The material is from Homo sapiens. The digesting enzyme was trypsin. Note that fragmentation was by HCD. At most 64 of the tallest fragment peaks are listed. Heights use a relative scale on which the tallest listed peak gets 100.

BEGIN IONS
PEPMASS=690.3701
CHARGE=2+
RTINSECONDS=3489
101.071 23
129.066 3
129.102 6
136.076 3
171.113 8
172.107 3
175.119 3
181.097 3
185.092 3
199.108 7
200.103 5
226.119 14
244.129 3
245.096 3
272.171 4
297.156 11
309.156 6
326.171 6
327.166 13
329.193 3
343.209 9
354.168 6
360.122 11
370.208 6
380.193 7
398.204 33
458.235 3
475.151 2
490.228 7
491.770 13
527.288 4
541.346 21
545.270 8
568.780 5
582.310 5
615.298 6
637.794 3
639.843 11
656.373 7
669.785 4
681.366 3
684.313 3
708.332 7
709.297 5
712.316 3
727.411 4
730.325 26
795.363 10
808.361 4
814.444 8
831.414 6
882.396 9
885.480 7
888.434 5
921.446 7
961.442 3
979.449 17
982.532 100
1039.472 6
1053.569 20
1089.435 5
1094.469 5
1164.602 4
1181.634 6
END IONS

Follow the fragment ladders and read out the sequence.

The neutral mass is 1378.726 Da for the 2+ precursor at m/z 690.3701.

Reading the y ions from the C-terminus, with water plus a proton (19.018) as the start:
y1 175.119: +156.101 = R
y2 272.171: +97.052 = P
y3 329.193: +57.022 = G
y5 541.346: +212.153 = possibly L/I + V (order not shown)
y6 656.373: +115.027 = a mass that would fit D
y7 727.411: +71.038 = A
y8 814.444: +87.033 = S
y9 885.480: +71.036 = A
y10 982.532: +97.052 = P
y11 1053.569: +71.037 = A
y12 1181.634: +128.065 = Q
Interval from the last y ion to the full peptide (MH+): 198.10 = possibly P + T (order not shown)

b series, reading in from the N-terminus, initial value a proton (1.007):
b2 199.108: +198.101 = possibly P + T (order not shown)
b3 327.166: +128.058 = Q
b4 398.204: +71.038 = A

From these steps alone: <gap 198.101>QAPASA<gap 115.027><gap 212.153>GPR.

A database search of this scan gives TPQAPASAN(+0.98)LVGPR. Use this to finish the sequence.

Gap 198.101 -> TP (198.100)
Gap 115.027 -> N(+0.98) (115.027)
Gap 212.153 -> LV (212.152)
Total: 1378.720 Da calculated, 1378.726 Da from the precursor.

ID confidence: 0.99
Peak annotations: immonium Q (101.071), a(2) (171.113), int QA-CO (172.107), y(1) (175.119), b(2)-H2O (181.097), b(2) (199.108), int QA (200.103), int PQ (226.119), y(2) (272.171), int PQA (297.156), b(3)-H2O (309.156), b(3) (327.166), y(3) (329.193), a(4) (370.208), b(4)-H2O (380.193), b(4) (398.204), y(10) 2+ (491.770), y(11) 2+ (527.288), y(5) (541.346), y(12)-H2O 2+ (582.310), y(13) 2+ (639.843), y(6) (656.373), parent-H2O 2+ (681.366), y(7) (727.411), y(8) (814.444), y(9) (885.480), y(10) (982.532), y(11) (1053.569), y(12)-NH3 (1164.602), y(12) (1181.634)
Probable co-eluting peptide: KDEELDPM(+15.99)DPSSYSDAPR (3+), giving b(2) (244.129), y(3) (343.209), y(4) (458.235), y(5) (545.270), b(5) (615.298), y(6) (708.332), b(6) (730.325), y(7) (795.363), y(8) (882.396), y(9) (979.449), b(9) (1089.435), y(10) (1094.469)